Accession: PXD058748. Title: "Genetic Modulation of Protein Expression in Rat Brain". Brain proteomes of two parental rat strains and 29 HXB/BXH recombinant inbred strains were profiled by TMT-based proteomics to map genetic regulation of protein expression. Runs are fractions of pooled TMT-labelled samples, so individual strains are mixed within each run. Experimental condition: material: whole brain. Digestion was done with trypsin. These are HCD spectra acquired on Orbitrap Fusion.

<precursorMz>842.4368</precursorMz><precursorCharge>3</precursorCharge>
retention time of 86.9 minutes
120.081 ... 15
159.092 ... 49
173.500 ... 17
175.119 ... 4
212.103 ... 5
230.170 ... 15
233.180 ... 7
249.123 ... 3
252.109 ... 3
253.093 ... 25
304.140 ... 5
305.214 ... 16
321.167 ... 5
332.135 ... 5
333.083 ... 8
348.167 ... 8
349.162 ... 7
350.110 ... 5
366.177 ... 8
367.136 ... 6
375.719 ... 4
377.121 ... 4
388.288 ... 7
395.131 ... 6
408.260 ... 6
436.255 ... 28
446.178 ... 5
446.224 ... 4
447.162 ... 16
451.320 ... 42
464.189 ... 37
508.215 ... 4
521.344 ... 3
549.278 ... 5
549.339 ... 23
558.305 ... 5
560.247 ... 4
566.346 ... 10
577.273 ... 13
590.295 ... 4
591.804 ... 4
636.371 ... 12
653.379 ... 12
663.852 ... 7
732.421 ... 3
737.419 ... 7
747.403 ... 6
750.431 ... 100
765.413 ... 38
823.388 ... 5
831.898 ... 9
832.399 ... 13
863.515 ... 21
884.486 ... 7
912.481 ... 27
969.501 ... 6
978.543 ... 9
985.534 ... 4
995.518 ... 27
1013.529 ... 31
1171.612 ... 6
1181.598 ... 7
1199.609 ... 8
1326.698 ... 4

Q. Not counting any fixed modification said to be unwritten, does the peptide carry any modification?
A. Yes. Present: a TMTpro tag on the N-terminus and a TMTpro tag on K16.

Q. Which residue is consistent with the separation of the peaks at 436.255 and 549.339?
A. Taking the difference yields 113.084, in agreement with leucine or isoleucine (L/I), residue mass 113.084.

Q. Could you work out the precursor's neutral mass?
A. 2524.289 Da, from (m/z − 1.00728) × 3.

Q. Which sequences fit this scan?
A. (tmtpro)-MISEFTWPNHDLPSDK(tmtpro) (prob. 0.99)

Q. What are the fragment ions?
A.
immonium F: 120.081
immonium W: 159.092
internal-PN: 212.103
internal-FT: 249.123
internal-NH: 252.109
internal-HD: 253.093
intact tag: 305.214
internal-PNH: 349.162
internal-HDL: 366.177
internal-NHD: 367.136
y(4)(2+): 375.719
a(1): 408.260
b(1): 436.255
y(1): 451.320
internal-PNHD: 464.189
a(2): 521.344
b(2): 549.339
y(7)(2+): 558.305
y(2): 566.346
internal-PNHDL: 577.273
b(3): 636.371
y(3): 653.379
y(9)(2+): 663.852
y(4)-18: 732.421
a(4): 737.419
b(4)-18: 747.403
y(4): 750.431
b(4): 765.413
b(11)-17(2+): 823.388
b(11)(2+): 831.898
b(11)(2+) iso1: 832.399
y(5): 863.515
a(5): 884.486
b(5): 912.481
y(6): 978.543
a(6): 985.534
b(6)-18: 995.518
b(6): 1013.529
a(7): 1171.612
b(7)-18: 1181.598
b(7): 1199.609
y(9): 1326.698

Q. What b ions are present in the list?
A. b1, b2, b3, b4, b5, b6, b7 and b11.